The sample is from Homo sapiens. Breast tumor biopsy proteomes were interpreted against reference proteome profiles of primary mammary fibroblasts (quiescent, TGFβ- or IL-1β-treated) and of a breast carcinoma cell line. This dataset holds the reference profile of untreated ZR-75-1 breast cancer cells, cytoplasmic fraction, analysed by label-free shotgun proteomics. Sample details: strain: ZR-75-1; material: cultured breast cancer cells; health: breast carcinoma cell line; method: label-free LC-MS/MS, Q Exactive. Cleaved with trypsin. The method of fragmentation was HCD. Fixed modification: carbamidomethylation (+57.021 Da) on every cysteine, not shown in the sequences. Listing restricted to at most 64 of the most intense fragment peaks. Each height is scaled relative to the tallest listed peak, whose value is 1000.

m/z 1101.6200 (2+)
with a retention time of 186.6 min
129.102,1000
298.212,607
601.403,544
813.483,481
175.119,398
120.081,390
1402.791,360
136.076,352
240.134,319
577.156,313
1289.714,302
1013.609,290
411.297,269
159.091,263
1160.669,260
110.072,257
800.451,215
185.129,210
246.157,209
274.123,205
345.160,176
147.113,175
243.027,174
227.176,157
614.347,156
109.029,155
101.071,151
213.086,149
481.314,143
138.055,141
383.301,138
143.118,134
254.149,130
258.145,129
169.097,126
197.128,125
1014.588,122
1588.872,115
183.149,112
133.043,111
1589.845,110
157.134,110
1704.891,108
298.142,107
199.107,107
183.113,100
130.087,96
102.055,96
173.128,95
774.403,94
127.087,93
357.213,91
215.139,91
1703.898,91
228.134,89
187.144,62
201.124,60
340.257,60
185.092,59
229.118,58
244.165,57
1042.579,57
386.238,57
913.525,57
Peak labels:
  175.119 y1 +R
  601.403 y5
  813.483 y7 +PD
  1013.609 y9 +SI
  1160.669 y10 +F
  1289.714 y11 +E
  1402.791 y12 +I
  258.145 b2 +KE
  386.238 b3 +K
  614.347 b5 +LD
  800.451 b7 +SV
  913.525 b8 +I
  1042.579 b9 +E
  240.134 b2-H2O
  481.314 b4-H2O
  1014.588 a9
  340.257 int. LLI
  357.213 int. KLD
  102.055 imm E
  120.081 imm F
Call: KEKLDSVIEFSIPDSLLIR, probability 99%
Formula: C100H168N24O31; Intensity explained: 38%; Cleavages seen: 10 of 18; From protein: Adenylate kinase 2, mitochondrial (AK2, P54819); Protein positions: 119-137; Taxon: Homo sapiens; Observed mass: 2201.225 Da